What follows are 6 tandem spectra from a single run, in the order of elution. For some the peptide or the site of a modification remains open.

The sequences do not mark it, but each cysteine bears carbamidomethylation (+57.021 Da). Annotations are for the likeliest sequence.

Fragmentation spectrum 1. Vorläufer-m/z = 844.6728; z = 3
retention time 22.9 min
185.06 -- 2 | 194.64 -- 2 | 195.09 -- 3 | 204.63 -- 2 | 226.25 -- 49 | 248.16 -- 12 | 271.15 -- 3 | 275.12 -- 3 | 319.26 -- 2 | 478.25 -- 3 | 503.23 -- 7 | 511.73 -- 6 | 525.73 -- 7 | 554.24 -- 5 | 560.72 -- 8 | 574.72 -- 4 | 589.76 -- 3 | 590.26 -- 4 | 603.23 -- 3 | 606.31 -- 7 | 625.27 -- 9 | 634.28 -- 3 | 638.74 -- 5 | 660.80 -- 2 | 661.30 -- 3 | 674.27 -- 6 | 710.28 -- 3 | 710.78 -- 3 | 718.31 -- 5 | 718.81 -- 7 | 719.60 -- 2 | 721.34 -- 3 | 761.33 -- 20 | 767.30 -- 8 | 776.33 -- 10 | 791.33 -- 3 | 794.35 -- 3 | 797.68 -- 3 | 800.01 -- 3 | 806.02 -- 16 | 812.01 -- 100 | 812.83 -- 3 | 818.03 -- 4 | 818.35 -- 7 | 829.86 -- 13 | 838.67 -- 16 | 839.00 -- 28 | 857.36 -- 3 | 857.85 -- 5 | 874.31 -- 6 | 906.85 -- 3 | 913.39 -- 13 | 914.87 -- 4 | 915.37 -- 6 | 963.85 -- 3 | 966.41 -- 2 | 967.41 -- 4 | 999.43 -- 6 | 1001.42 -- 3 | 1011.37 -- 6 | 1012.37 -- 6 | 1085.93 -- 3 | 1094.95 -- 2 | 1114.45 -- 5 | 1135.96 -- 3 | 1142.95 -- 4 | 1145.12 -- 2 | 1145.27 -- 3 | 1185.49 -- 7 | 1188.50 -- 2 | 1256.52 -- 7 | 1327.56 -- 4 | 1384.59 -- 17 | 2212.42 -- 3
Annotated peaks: 248.16 -> y2; 478.25 -> y4; 606.31 -> y5; 721.34 -> y6; 999.43 -> y8; 1114.45 -> y9; 1185.49 -> y10; 1256.52 -> y11; 1327.56 -> y12; 1384.59 -> y13; 761.33 -> y14^2; 829.86 -> y15^2; 966.41 -> y18^2; 271.15 -> b2; 874.31 -> b7; 1011.37 -> b8; 574.72 -> b9^2; 603.23 -> b10^2; 638.74 -> b11^2; 674.27 -> b12^2; 767.30 -> b14^2; 963.85 -> b17^2; 1142.95 -> b20^2; 818.35 -> y7-H2O; 503.23 -> b4-H3PO4; 661.30 -> b6-H3PO4; 776.33 -> b7-H3PO4; 913.39 -> b8-H3PO4; 525.73 -> b9-H3PO4^2; 554.24 -> b10-H3PO4^2; 589.76 -> b11-H3PO4^2; 625.27 -> b12-H3PO4^2; 660.80 -> b13-H3PO4^2; 718.31 -> b14-H3PO4^2; 857.36 -> b16-H3PO4^2; 914.87 -> b17-H3PO4^2; 812.01 -> parent-H3PO4^3; 838.67 -> parent-H2O^3; 839.00 -> parent-NH3^3; 195.09 -> int(HG); 275.12 -> int(HH); 590.26 -> b11-H3PO4^2 M+1; 718.81 -> b14-H3PO4^2 M+1; 857.85 -> b16-H3PO4^2 M+1; 915.37 -> b17-H3PO4^2 M+1; 1012.37 -> b8 M+1
Peptide: RNYS[Phospho]GTDHHGAAADYDDQTETK
P(correct): 98%

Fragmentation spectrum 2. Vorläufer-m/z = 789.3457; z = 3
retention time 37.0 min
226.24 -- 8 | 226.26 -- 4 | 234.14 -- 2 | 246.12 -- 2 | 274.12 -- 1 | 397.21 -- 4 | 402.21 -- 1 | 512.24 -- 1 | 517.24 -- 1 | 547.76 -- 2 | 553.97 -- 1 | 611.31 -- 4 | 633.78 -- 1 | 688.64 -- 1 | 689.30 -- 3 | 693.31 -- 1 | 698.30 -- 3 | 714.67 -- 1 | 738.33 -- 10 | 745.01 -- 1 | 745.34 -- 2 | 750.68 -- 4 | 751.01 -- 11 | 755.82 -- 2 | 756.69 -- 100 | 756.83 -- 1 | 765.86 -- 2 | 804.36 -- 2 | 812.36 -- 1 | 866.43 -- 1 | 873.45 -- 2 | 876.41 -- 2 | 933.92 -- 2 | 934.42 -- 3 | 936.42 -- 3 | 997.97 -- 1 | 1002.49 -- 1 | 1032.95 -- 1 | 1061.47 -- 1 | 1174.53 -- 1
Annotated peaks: 234.14 -> y2; 397.21 -> y3; 512.24 -> y4; 738.33 -> y6; 866.43 -> y7; 547.76 -> y9^2; 633.78 -> y11^2; 698.30 -> y12^2; 755.82 -> y13^2; 812.36 -> y14^2; 876.41 -> y15^2; 933.92 -> y16^2; 997.97 -> y17^2; 714.67 -> y18^3; 689.30 -> y12-H2O^2; 274.12 -> b3-H3PO4; 402.21 -> b4-H3PO4; 517.24 -> b5-H3PO4; 873.45 -> b8-H3PO4; 1002.49 -> b9-H3PO4; 1174.53 -> b11-H3PO4; 765.86 -> b14-H3PO4^2; 936.42 -> b17-H3PO4^2; 1061.47 -> b19-H3PO4^2; 756.69 -> parent-H3PO4^3; 934.42 -> y16^2 M+1
Peptide: GS[Phospho]FKDKLDEGDNNKPEDYSK
P(correct): 99%

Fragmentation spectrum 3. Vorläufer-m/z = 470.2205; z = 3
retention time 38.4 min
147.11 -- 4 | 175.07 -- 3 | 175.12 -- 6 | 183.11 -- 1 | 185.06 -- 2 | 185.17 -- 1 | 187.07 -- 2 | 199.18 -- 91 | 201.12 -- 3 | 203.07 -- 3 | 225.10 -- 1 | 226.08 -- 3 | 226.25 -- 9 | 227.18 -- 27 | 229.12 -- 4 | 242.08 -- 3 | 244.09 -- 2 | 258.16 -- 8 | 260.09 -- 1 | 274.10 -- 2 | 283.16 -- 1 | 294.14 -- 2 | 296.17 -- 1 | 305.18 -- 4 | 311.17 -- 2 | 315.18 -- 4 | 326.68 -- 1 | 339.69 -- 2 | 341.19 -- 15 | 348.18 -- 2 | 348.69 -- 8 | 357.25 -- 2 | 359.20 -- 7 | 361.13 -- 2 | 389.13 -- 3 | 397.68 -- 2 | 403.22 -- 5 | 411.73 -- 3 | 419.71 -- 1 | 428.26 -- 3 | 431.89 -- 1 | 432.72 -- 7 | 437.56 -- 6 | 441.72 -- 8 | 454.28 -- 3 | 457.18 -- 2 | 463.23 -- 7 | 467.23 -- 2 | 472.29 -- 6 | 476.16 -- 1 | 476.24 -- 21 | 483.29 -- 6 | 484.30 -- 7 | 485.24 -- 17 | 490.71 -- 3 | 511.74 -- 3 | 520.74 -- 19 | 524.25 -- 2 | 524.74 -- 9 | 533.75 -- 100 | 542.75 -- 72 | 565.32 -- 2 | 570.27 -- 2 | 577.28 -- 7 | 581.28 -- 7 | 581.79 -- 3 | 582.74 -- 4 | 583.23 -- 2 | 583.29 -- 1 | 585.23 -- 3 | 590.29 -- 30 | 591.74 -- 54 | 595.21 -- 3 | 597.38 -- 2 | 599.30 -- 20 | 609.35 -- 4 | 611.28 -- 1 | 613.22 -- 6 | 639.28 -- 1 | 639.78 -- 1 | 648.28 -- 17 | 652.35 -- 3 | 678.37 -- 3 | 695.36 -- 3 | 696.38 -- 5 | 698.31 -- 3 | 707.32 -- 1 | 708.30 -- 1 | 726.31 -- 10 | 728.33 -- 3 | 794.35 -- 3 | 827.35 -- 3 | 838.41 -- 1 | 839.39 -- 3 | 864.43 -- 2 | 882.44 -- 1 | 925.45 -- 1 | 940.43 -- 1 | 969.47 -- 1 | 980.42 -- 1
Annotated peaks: 175.12 -> y1; 457.18 -> y3; 570.27 -> y4; 707.32 -> y5; 794.35 -> y6; 397.68 -> y6^2; 980.42 -> y8; 490.71 -> y8^2; 591.74 -> y10^2; 648.28 -> y11^2; 227.18 -> b2; 839.39 -> b8; 258.16 -> y2-H3PO4; 359.20 -> y3-H3PO4; 472.29 -> y4-H3PO4; 609.35 -> y5-H3PO4; 305.18 -> y5-H3PO4^2; 696.38 -> y6-H3PO4; 348.69 -> y6-H3PO4^2; 882.44 -> y8-H3PO4; 441.72 -> y8-H3PO4^2; 969.47 -> y9-H3PO4; 485.24 -> y9-H3PO4^2; 542.75 -> y10-H3PO4^2; 582.74 -> y10-H2O^2; 583.23 -> y10-NH3^2; 599.30 -> y11-H3PO4^2; 639.28 -> y11-H2O^2; 199.18 -> a2; 437.56 -> parent-H3PO4^3; 175.07 -> int(DS-CO); 185.06 -> int(DS-H2O); 187.07 -> int(GE); 201.12 -> int(LD-CO); 203.07 -> int(DS); 225.10 -> int(SH); 229.12 -> int(LD); 242.08 -> int(DSG-H2O); 260.09 -> int(DSG); 274.10 -> int(SGE); 361.13 -> int(SGES); 389.13 -> int(DSGE); 639.78 -> y11-H2O^2 M+1
Peptide: LLDSGESHITT[Phospho]R
P(correct): 85%
Alternative assignments: LLDSGESHIT[Phospho]TR (confidence 15%)
The doubt is over which residue is modified.

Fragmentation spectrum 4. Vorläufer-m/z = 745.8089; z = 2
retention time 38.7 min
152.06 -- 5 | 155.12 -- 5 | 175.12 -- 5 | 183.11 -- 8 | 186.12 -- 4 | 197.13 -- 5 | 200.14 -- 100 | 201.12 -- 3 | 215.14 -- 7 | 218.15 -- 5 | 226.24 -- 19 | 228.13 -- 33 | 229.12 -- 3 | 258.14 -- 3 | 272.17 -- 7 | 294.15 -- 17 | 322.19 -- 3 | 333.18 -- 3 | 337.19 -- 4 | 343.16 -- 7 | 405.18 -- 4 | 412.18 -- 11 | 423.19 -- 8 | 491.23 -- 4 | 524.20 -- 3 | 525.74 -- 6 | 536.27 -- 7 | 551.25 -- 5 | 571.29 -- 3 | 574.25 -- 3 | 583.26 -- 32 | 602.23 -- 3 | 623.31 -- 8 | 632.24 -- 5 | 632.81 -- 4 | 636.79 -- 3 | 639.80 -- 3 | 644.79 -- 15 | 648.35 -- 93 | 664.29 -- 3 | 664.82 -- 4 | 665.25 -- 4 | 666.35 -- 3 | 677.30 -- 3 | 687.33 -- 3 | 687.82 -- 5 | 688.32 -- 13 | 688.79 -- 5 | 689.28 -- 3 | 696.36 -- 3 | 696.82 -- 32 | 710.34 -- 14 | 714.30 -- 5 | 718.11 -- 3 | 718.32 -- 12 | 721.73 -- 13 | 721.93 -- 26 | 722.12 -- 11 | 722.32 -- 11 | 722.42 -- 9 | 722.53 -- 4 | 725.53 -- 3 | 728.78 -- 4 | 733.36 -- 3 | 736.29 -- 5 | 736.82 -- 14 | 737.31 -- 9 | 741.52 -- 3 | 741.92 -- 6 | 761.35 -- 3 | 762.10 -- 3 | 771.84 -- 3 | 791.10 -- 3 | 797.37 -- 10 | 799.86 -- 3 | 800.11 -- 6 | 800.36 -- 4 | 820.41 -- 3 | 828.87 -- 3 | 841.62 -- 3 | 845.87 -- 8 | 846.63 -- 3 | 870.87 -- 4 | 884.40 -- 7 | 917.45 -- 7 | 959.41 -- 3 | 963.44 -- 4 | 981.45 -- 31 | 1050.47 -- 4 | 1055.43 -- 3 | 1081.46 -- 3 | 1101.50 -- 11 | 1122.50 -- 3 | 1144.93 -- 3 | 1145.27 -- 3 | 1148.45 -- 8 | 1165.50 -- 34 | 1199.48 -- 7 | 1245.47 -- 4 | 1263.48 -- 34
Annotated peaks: 294.15 -> y2; 423.19 -> y3; 536.27 -> y4; 623.31 -> y5; 710.34 -> y6; 797.37 -> y7; 884.40 -> y8; 981.45 -> y9; 491.23 -> y9^2; 1148.45 -> y10; 1263.48 -> y11; 632.24 -> y11^2; 688.79 -> y12^2; 228.13 -> b2; 343.16 -> b3; 405.18 -> y3-H2O; 820.41 -> y8-CH4SO; 917.45 -> y9-CH4SO; 963.44 -> y9-H2O; 1050.47 -> y10-H3PO4; 525.74 -> y10-H3PO4^2; 1165.50 -> y11-H3PO4; 1199.48 -> y11-CH4SO; 1245.47 -> y11-H2O; 583.26 -> y11-H3PO4^2; 639.80 -> y12-H3PO4^2; 412.18 -> b4-H3PO4; 200.14 -> a2; 696.82 -> parent-H3PO4^2; 183.11 -> int(SL-H2O); 201.12 -> int(SL); 229.12 -> int(ID)
Peptide: NIDS[Phospho]PSSSSLEM[Oxidation]K
P(correct): 99%

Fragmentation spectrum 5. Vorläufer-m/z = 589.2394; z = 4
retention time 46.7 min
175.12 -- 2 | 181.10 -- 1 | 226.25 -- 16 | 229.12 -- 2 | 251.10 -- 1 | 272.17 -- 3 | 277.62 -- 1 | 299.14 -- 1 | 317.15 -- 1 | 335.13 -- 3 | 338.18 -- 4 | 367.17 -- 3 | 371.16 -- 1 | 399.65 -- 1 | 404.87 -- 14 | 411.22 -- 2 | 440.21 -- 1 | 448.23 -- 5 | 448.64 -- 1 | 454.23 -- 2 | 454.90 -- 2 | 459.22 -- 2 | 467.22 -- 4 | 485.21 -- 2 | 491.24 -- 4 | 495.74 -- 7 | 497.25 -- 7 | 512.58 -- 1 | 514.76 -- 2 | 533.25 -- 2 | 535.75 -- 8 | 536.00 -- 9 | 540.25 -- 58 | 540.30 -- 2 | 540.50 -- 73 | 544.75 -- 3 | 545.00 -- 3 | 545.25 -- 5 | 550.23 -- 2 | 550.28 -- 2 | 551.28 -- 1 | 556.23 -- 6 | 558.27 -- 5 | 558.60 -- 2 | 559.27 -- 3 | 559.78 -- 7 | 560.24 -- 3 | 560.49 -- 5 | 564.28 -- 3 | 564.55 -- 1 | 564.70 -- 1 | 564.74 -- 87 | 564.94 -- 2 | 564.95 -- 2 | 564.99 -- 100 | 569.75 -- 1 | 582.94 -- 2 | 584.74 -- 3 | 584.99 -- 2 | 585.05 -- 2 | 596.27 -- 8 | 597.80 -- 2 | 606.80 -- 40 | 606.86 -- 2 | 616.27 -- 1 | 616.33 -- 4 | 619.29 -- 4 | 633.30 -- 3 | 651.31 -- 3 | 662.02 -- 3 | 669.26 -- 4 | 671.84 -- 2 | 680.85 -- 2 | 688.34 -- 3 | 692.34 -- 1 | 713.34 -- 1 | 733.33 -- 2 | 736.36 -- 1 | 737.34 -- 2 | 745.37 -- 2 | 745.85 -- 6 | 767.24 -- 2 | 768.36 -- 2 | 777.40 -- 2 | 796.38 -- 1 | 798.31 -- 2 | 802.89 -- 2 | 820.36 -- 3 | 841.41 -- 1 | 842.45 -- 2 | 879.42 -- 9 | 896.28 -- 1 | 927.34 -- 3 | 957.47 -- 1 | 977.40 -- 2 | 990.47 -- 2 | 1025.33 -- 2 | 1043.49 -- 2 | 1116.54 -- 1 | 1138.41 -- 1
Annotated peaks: 175.12 -> y1; 338.18 -> y2; 467.22 -> y3; 596.27 -> y4; 733.33 -> y5; 367.17 -> y5^2; 820.36 -> y6; 990.47 -> y8; 495.74 -> y8^2; 559.78 -> y9^2; 616.33 -> y10^2; 411.22 -> y10^3; 680.85 -> y11^2; 454.23 -> y11^3; 745.37 -> y12^2; 497.25 -> y12^3; 671.84 -> y11-H2O^2; 736.36 -> y12-H2O^2; 485.21 -> b5-H3PO4; 767.24 -> b7-H3PO4; 896.28 -> b8-H3PO4; 448.64 -> b8-H3PO4^2; 1025.33 -> b9-H3PO4; 1138.41 -> b10-H3PO4; 564.74 -> parent-H3PO4^4; 584.74 -> parent-H2O^4; 564.99 -> parent-H3PO4^4 M+1; 584.99 -> parent-H2O^4 M+1
Peptide: RS[Phospho]GSDS[Phospho]DEELKGLSHEEYR
P(correct): 50%
Alternative assignments: RSGS[Phospho]DS[Phospho]DEELKGLSHEEYR (confidence 45%)
The doubt is over which residue is modified.

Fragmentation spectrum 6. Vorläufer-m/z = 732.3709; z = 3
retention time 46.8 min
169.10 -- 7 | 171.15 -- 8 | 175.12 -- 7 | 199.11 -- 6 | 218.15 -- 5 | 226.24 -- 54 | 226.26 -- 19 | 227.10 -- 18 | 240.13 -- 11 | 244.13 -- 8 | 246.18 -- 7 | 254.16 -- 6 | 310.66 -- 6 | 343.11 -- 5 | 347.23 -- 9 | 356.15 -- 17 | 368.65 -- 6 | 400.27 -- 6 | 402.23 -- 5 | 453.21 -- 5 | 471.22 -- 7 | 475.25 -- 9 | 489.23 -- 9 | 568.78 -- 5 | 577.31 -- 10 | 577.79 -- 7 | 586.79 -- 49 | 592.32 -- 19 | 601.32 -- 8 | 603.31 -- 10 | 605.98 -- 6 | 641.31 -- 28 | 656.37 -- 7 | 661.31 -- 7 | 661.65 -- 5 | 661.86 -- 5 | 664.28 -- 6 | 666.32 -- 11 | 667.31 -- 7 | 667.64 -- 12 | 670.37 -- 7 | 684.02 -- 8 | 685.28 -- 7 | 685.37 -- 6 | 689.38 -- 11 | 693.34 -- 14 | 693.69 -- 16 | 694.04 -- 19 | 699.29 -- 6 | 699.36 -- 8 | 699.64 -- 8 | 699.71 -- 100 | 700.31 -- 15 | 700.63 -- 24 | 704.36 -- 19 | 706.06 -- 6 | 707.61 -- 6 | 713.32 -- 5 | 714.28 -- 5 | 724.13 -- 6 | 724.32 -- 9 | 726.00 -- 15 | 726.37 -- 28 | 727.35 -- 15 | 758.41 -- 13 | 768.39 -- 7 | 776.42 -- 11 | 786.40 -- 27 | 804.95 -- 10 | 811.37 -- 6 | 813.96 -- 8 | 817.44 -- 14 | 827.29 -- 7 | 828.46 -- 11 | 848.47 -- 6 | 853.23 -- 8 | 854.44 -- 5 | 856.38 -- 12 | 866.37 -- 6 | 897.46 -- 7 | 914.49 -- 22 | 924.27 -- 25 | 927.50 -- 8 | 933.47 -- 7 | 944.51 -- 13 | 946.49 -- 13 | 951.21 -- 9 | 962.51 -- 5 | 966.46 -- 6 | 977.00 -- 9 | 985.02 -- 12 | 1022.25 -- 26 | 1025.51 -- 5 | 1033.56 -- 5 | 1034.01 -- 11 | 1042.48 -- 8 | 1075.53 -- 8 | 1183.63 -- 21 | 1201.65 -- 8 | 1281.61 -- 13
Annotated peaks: 246.18 -> y2; 347.23 -> y3; 689.38 -> y7; 856.38 -> y8; 1042.48 -> y10; 1281.61 -> y13; 641.31 -> y13^2; 897.46 -> y18^2; 1034.01 -> y21^2; 244.13 -> b2; 489.23 -> b5; 786.40 -> b8; 914.49 -> b9; 577.31 -> b12^2; 670.37 -> b14^2; 758.41 -> y8-H3PO4; 944.51 -> y10-H3PO4; 1183.63 -> y13-H3PO4; 592.32 -> y13-H3PO4^2; 656.37 -> y14-H3PO4^2; 804.95 -> y17-H3PO4^2; 848.47 -> y18-H3PO4^2; 927.50 -> y20-H3PO4^2; 985.02 -> y21-H3PO4^2; 227.10 -> b2-NH3; 471.22 -> b5-H2O; 768.39 -> b8-H2O; 661.86 -> b14-NH3^2; 966.46 -> b20-H2O^2; 699.71 -> parent-H3PO4^3; 726.37 -> parent-H2O^3; 240.13 -> int(PAA)
Peptide: KDGTSPTVKPAASVS[Phospho]GGVETVK
P(correct): 95%

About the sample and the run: Source species: Arabidopsis thaliana. Enzyme: trypsin. The mass spectrometer used was Q Exactive, with HCD as the fragmentation method.